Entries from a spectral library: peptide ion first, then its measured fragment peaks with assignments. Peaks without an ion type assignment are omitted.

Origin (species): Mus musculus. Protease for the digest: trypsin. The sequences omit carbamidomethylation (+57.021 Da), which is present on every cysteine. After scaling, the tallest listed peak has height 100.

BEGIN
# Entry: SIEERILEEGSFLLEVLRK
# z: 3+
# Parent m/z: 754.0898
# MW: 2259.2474
m/z (Th);int;annotation
102.055;22;imm E
120.081;100;imm F
129.102;31;y(1)-H2O
173.128;49;a(2)
201.123;32;b(2)
229.118;15;int. EV
379.248;13;y(6) 2+
435.792;12;y(7) 2+
515.366;24;y(4)
613.307;10;b(11)-H2O 2+
622.314;11;b(11) 2+
644.409;65;y(5)
710.401;9;y(12) 2+
728.393;11;b(6)
757.494;87;y(6)
841.487;16;b(7)
864.440;11;b(15)-H2O 2+
870.579;37;y(7)
970.525;21;b(8)
1017.656;12;y(8)
1021.574;19;y(17)-H2O 2+
1030.577;25;y(17) 2+
1099.577;10;b(9)
1156.583;13;b(10)
1225.604;25;b(11)-H2O
1243.615;29;b(11)
1390.686;25;b(12)
1503.758;9;b(13)
END
Probability: 99%